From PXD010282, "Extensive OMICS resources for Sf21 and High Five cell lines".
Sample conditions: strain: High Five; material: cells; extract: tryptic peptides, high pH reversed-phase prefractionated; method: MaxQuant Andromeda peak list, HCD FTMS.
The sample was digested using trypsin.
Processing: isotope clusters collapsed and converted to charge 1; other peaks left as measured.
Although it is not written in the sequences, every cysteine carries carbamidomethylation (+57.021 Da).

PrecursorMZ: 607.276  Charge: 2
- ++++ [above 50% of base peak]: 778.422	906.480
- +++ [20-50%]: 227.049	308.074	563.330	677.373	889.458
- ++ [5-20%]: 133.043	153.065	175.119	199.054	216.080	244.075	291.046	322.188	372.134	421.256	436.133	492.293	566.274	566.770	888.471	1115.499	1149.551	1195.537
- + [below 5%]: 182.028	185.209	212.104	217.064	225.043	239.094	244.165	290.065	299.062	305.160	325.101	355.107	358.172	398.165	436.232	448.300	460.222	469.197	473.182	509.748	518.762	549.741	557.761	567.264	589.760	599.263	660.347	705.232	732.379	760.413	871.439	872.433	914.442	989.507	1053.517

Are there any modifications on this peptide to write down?
Yes, report oxidation on M2.

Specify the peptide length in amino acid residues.
Its length is 10 residues.

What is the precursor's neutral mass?
By the relation M = (m/z − 1.00728) × 2, M is 1212.537 Da.

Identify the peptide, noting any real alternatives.
CM(ox)QTNAAVFR
Confidence: firm, 99%

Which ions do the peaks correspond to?
133.043 = a1 | 175.119 = y1 | 244.075 = b2-CH4SO | 290.065 = b2-H2O | 305.160 = y2-NH3 | 308.074 = b2 | 322.188 = y2 | 358.172 = internal TNAA | 372.134 = b3-CH4SO | 421.256 = y3 | 436.133 = b3 | 473.182 = b4-CH4SO | 492.293 = y4 | 563.330 = y5 | 660.347 = y6-NH3 | 677.373 = y6 | 705.232 = b6-NH3 | 760.413 = y7-H2O | 778.422 = y7 | 888.471 = y8-H2O | 889.458 = y8-NH3 | 906.480 = y8 | 1053.517 = y9